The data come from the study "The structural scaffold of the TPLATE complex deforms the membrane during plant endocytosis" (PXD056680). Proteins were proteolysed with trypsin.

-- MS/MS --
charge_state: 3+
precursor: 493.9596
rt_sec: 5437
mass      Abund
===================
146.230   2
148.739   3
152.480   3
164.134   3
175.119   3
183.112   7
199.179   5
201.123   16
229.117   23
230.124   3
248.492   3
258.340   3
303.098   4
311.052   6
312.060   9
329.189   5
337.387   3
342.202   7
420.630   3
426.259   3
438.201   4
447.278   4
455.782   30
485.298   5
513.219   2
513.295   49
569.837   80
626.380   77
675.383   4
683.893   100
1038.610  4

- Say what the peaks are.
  {"175.12": "y1 +R", "329.19": "y3 +PG", "485.30": "y4 +R", "455.78": "y8^2+", "513.30": "y9^2+ +D", "569.84": "y10^2+ +L", "626.38": "y11^2+ +I", "683.89": "y12^2+ +D", "229.12": "b2 +ID", "342.20": "b3 +I", "675.38": "y12-NH3^2+", "201.12": "a2"}

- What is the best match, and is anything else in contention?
  IDILDQALLRPGR
Conf.: secure

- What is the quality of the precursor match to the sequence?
  The expected m/z is 493.9596, making the error 0.0 ppm.

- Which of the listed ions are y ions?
  y1, y3, y4, y8, y9, y10, y11 and y12.

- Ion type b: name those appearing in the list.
  b2 and b3.

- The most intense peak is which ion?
  What appears at m/z 683.893 is y12^2+, namely the last 12 residues (DILDQALLRPGR), charge 2+.